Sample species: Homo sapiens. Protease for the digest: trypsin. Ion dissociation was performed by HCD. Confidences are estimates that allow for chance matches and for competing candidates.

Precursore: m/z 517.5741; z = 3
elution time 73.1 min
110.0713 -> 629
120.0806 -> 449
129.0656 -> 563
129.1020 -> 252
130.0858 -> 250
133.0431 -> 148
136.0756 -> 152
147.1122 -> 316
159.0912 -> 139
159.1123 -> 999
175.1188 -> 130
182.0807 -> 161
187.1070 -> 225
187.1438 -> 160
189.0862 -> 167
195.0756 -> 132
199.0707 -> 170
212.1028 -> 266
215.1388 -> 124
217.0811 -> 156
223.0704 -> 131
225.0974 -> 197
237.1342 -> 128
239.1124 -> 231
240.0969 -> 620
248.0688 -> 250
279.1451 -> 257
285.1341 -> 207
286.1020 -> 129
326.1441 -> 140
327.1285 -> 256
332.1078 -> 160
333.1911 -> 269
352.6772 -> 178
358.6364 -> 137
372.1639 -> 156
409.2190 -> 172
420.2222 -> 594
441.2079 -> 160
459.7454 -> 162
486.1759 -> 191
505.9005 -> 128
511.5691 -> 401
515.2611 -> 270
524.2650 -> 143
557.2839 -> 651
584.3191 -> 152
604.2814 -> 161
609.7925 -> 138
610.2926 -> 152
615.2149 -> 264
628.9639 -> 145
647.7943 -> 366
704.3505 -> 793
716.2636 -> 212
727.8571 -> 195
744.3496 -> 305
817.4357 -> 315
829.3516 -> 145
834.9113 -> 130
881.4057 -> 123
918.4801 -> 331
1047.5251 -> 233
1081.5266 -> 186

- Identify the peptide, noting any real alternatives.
  QQSC(cam)ETLFHSWK - 0.99

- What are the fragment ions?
  147.11 -> y1 | 333.19 -> y2 | 420.22 -> y3 | 557.28 -> y4 | 279.15 -> y4^2 | 704.35 -> y5 | 352.68 -> y5^2 | 817.44 -> y6 | 409.22 -> y6^2 | 918.48 -> y7 | 459.75 -> y7^2 | 1047.53 -> y8 | 524.27 -> y8^2 | 604.28 -> y9^2 | 647.79 -> y10^2 | 129.10 -> y1-18 | 130.09 -> y1-17 | 515.26 -> y8-18^2 | 239.11 -> b2-18 | 240.10 -> b2-17 | 326.14 -> b3-18 | 327.13 -> b3-17 | 486.18 -> b4-18 | 615.21 -> b5-18 | 716.26 -> b6-18 | 829.35 -> b7-18 | 511.57 -> precursor-18^3 | 187.14 -> int TL-28 | 215.14 -> int TL | 225.10 -> int HS | 248.07 -> int SC(cam) | 285.13 -> int FH | 372.16 -> int FHS | 110.07 -> H immonium | 120.08 -> F immonium | 133.04 -> C(cam) immonium | 159.09 -> W immonium
Further peaks fit a co-eluting peptide: SVSEDVHVHSLHC(cam)YFVR (4+), giving 175.12 -> y1 | 187.11 -> b2 | 584.32 -> y4 | 744.35 -> y5 | 881.41 -> y6 | 1081.53 -> y8